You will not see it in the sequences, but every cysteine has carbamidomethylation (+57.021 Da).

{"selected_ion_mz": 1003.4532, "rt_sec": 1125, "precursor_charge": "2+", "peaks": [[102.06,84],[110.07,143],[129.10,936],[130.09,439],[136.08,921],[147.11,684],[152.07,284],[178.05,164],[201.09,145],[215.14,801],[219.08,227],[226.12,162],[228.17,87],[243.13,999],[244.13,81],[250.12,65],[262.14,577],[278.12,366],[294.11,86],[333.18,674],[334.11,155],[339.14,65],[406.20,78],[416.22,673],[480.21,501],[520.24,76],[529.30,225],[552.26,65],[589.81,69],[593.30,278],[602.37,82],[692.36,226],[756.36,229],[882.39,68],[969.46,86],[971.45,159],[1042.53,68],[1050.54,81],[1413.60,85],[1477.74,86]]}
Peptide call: LEYNYNSH[Oxidation]NVYIM[Oxidation]ADK, medium
Annotation: y1+ at 147.11 | y2+ at 262.14 | y3+ at 333.18 | y4+ at 480.21 | y5+ at 593.30 | y6+ at 756.36 | y8+ at 969.46 | y14++ at 882.39 | b2+ at 243.13 | b3+ at 406.20 | b4+ at 520.24 | b11+ at 1413.60 | y1-H2O+ at 129.10 | y1-NH3+ at 130.09 | y2-H2O+ at 244.13 | y4-CH4SO+ at 416.22 | y5-CH4SO+ at 529.30 | y6-CH4SO+ at 692.36 | a2+ at 215.14 | internal M[Oxidation]A at 219.08 | internal YN-CO at 250.12 | internal YN at 278.12 | internal M[Oxidation]AD at 334.11 | immonium E at 102.06 | immonium H at 110.07 | immonium Y at 136.08

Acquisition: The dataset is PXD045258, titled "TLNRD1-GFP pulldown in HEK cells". Sampled organism(s): Homo sapiens. The proteins had been digested by trypsin. The peptide ions were fragmented by HCD; the mass spectrometer was Orbitrap Fusion Lumos.